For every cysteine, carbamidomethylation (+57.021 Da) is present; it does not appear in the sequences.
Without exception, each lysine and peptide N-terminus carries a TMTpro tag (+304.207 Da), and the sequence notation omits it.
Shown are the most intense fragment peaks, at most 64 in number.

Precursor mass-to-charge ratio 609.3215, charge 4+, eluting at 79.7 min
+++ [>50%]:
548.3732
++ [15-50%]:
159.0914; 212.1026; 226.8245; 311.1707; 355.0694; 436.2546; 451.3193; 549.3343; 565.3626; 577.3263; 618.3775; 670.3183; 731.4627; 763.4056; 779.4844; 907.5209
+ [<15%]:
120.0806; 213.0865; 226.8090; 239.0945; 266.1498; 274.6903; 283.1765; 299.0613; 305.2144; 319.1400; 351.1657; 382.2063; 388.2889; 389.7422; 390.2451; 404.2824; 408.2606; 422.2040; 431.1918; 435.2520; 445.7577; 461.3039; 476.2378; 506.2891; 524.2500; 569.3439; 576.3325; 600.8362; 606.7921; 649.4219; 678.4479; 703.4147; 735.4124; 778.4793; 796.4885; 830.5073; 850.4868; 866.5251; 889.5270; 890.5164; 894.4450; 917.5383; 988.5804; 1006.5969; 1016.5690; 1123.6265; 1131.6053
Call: SGGAWMGNFVEQSTLNK [almost certain, 99%]
Mods: only the fixed ones | Share of listed intensity explained: 31% | Neutral mass: 2433.257 Da | Residues whose order the peaks leave open: S1-G3, G7-V10, E11-Q12, S13-T14
What each peak is:
b4 577.3263
a4 549.3343
y1 451.3193
y2 565.3626
imm W 159.0914
b5 763.4056
imm F 120.0806
b3 506.2891
intact tag 305.2144
y3 678.4479
internal GNF 319.1400
a5 735.4124
b6 894.4450
y5 866.5251
y7 1123.6265

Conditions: For digestion, trypsin was used. Spectra from Orbitrap Fusion Lumos.